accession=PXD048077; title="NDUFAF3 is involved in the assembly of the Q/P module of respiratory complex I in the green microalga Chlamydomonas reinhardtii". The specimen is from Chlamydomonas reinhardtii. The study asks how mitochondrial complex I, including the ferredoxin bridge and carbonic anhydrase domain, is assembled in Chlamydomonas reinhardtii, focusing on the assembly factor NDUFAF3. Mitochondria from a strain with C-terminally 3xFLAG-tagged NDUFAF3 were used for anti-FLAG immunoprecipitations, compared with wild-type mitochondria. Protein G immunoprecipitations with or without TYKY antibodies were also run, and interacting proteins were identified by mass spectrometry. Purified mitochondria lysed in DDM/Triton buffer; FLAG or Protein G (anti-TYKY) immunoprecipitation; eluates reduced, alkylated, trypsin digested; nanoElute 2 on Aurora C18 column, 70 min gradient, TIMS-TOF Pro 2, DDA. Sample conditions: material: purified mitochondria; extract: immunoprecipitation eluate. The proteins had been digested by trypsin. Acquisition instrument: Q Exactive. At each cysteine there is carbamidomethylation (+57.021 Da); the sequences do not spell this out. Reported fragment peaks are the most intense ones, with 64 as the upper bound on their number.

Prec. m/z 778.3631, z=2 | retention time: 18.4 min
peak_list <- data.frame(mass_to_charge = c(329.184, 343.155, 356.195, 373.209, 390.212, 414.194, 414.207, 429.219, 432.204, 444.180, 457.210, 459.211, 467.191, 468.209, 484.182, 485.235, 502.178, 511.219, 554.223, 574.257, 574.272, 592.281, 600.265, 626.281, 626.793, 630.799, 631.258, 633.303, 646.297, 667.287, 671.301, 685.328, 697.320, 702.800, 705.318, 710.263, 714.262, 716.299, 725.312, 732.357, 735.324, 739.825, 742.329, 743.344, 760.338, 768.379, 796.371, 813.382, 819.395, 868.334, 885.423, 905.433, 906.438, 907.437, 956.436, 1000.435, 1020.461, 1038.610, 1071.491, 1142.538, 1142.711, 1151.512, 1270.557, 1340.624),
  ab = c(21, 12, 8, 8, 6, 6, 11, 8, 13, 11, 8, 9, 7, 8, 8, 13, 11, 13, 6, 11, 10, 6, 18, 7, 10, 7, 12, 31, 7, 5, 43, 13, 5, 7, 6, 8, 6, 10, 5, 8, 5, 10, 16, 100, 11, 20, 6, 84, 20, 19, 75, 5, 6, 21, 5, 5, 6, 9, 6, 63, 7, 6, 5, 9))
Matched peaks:
ion	m/z
b4	414.194
b5-NH3	468.209
b5	485.235
b6	600.265
y13-H2O++	626.793
y6	646.297
b7	671.301
y14++	685.328
b8-NH3	725.312
b8	742.329
y7	743.344
y8-H2O	796.371
b9	813.382
y9	885.423
y11	1071.491
y12	1142.538
Peptide matches:
- ADVQADAAAPMGGPER, secure, 99%
PTMs: none | Chemical formula: C63H102N20O24S | Precursor mass error: +1.3 ppm | Protein match: GTPase Der (CHLRE_03g172250v5, A0A2K3DX45) | Protein positions: 845-860 | Precursor neutral mass: 1554.712 Da